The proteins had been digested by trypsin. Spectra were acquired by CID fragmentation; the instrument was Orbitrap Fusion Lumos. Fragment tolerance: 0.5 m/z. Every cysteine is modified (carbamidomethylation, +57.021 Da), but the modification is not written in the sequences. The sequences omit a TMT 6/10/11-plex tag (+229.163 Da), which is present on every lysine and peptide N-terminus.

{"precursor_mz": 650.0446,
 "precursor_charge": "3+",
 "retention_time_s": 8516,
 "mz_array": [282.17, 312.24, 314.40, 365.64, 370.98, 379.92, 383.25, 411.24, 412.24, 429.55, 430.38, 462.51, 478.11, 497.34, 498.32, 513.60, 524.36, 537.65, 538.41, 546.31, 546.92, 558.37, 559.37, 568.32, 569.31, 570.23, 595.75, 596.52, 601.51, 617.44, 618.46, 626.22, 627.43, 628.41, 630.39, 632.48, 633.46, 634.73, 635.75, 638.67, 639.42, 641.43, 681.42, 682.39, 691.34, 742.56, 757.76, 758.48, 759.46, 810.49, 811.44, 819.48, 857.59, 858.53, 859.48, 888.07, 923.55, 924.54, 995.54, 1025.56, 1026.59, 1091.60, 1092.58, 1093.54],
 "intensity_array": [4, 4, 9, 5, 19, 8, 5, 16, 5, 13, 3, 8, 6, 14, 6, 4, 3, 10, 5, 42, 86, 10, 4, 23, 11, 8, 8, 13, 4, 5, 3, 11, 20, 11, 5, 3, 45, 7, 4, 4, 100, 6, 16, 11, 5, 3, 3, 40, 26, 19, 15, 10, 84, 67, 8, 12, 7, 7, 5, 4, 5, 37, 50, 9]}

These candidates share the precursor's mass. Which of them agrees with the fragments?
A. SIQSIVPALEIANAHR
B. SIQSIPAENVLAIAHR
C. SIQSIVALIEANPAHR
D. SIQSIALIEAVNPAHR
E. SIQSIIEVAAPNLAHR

Answer: A

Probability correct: 99%
Peak identities: 312.24 (y2); 379.92 (b5^2); 383.25 (y3); 462.51 (y8^2); 497.34 (y4); 546.31 (y10^2); 558.37 (b3); 559.37 (b3 M+1); 568.32 (y5); 569.31 (y5 M+1); 617.44 (a4); 627.43 (b4-18); 681.42 (y6); 758.48 (b5); 810.49 (y7); 857.59 (b6); 923.55 (y8); 1025.56 (b8); 1091.60 (y10)